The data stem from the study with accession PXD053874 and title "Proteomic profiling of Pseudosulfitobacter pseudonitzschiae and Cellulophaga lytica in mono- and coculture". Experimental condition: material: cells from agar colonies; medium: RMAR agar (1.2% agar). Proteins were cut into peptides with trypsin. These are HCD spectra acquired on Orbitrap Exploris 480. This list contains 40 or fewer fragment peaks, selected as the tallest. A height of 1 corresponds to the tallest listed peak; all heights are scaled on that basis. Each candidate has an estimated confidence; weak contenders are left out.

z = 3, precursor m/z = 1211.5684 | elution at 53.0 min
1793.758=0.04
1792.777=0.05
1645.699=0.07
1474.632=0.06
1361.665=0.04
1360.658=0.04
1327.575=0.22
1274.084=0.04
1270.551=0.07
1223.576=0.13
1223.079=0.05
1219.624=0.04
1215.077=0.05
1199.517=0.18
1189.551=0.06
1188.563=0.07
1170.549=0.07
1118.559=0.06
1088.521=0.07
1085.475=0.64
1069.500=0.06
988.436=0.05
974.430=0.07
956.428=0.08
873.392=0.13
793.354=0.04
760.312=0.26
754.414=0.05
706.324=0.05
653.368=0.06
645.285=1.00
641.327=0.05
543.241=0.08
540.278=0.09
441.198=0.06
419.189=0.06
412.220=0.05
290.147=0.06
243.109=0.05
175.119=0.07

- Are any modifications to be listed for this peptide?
  No reportable modification.

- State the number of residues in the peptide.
  Number of residues: 33.

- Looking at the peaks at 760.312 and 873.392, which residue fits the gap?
  The residue mass of leucine or isoleucine (L/I) is 113.084, which matches the gap of 113.080.

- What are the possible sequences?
  LMGSYATSYITPSLNQLFGNFGANPDLDPEEDR [secure, 99%]

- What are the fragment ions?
  175.119: y1
243.109: internal NQ
290.147: y2
412.220: internal PSLN
419.189: y3
441.198: internal PDLD
540.278: internal PSLNQ
543.241: y9^2
645.285: y5
706.324: b7-H2O
760.312: y6
793.354: b8-H2O
873.392: y7
956.428: b9-H2O
974.430: b9
1069.500: b10-H2O
1085.475: y9
1170.549: b11-H2O
1188.563: b11
1199.517: y10
1223.079: y22^2
1223.576: y22^2 13C
1270.551: y11
1327.575: y12
1474.632: y13
1645.699: y15
1792.777: y16

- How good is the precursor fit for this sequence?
  The computed m/z is 1211.5665; the error is therefore +1.6 ppm.

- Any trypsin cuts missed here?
  None.

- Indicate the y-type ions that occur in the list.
  y1, y2, y3, y5, y6, y7, y9, y10, y11, y12, y13, y15, y16 and y22.